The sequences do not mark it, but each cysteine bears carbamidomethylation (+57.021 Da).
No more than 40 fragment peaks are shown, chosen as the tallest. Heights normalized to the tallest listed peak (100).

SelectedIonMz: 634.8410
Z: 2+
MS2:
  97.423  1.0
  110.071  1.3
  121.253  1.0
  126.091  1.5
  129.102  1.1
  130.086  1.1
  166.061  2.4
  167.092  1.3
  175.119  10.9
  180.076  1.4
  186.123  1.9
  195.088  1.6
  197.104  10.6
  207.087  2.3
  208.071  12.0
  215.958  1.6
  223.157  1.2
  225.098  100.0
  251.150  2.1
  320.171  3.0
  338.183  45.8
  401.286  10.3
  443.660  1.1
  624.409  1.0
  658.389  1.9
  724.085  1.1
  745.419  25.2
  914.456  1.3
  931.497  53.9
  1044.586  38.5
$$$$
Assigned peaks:
| m/z | ion |
|---|---|
| 175.119 | y1 +R |
| 401.286 | y3 +IL |
| 658.389 | y6 +AAD |
| 745.419 | y7 +S |
| 931.497 | y8 +W |
| 1044.586 | y9 +L |
| 225.098 | b2 +SH |
| 338.183 | b3 +L |
| 207.087 | b2-H2O |
| 320.171 | b3-H2O |
| 197.104 | a2 |
| 223.157 | int(HL-CO) |
| 251.150 | int(HL) |
| 110.071 | imm. H |
Proposed peptide: SHLWSAADILR
Estimated confidence: 99%
Monoisotopic mass: 1267.6673 Da
Precursor error: +0.1 ppm
Bonds covered: 6 of 10
Protein: site-specific DNA-methyltransferase (adenine-specific) (NVIE_022200, A0A060HMW3)
Residues: 29-39
Organism: Nitrososphaera viennensis
Measured neutral mass: 1267.667 Da
Residues whose order the peaks leave open: S1-H2, A6-D8

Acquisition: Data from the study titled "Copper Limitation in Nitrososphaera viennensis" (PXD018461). Source organism: Nitrososphaera viennensis EN76. The sample: strain: EN76; material: cells; treatment: copper limitation (TETA chelator); time: 13 days; extract: TRIzol protein extract. Proteolytic enzyme: trypsin. Instrument used: Q Exactive Plus. Peaks come from MaxQuant's processed lists, in which most multiply charged fragments are given as 1+.